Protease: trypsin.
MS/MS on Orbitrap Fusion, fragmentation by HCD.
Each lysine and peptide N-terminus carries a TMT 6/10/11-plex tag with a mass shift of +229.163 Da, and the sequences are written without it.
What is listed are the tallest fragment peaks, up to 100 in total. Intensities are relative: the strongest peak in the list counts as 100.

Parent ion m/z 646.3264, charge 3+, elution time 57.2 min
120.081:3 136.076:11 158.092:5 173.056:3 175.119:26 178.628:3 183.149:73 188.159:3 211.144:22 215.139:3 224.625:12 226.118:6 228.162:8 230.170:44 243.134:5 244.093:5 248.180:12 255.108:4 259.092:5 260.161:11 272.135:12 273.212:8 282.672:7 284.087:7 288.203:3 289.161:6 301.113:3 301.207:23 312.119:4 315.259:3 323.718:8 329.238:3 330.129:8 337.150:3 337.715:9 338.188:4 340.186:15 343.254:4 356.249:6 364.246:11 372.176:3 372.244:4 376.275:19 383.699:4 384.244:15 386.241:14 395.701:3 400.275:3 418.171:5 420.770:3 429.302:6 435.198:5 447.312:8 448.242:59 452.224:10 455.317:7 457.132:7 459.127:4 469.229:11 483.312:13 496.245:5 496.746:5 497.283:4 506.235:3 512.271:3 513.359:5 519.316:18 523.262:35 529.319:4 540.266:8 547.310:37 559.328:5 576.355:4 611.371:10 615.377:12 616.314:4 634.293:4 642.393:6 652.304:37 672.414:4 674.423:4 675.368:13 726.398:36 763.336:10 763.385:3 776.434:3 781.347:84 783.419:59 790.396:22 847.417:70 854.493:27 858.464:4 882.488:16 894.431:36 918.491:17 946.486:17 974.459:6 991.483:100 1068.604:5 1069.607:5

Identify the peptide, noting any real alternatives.
AM(+15.99)VQDGVPIEEAYNR (very high)

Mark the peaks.
136.08	immonium Y
158.09	y1-NH3
173.06	int(DG)
175.12	y1
183.15	int(PI-CO)
211.14	int(PI)
215.14	int(IE-CO)
230.17	tag ion
243.13	int(IE)
244.09	int(QD)
259.09	int(EE)
272.14	y2-NH3
273.21	a1
289.16	y2
301.11	int(QDG)
301.21	b1
312.12	int(EEA-H2O)
330.13	int(EEA)
340.19	int(PIE)
372.18	int(IEE)
384.24	b2-CH4SO
435.20	y3-NH3
448.24	b2
452.22	y3
469.23	int(PIEE)
483.31	b3-CH4SO
496.25	y8^2+
496.75	y8^2+ isotope
506.24	y4-NH3
519.32	a3
523.26	y4
540.27	int(PIEEA)
547.31	b3
611.37	b4-CH4SO
634.29	y5-H2O
652.30	y5
675.37	b4
726.40	b5-CH4SO
763.34	y6-H2O
781.35	y6
783.42	b6-CH4SO
790.40	b5
847.42	b6
882.49	b7-CH4SO
894.43	y7
918.49	a7
946.49	b7
974.46	y8-NH3
991.48	y8

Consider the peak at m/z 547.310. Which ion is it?
The ion b3 accounts for m/z 547.310: the first 3 residues (AMV), charge 1+.

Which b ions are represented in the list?
b1, b2, b3, b4, b5, b6 and b7.

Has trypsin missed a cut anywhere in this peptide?
Missed sites: 0.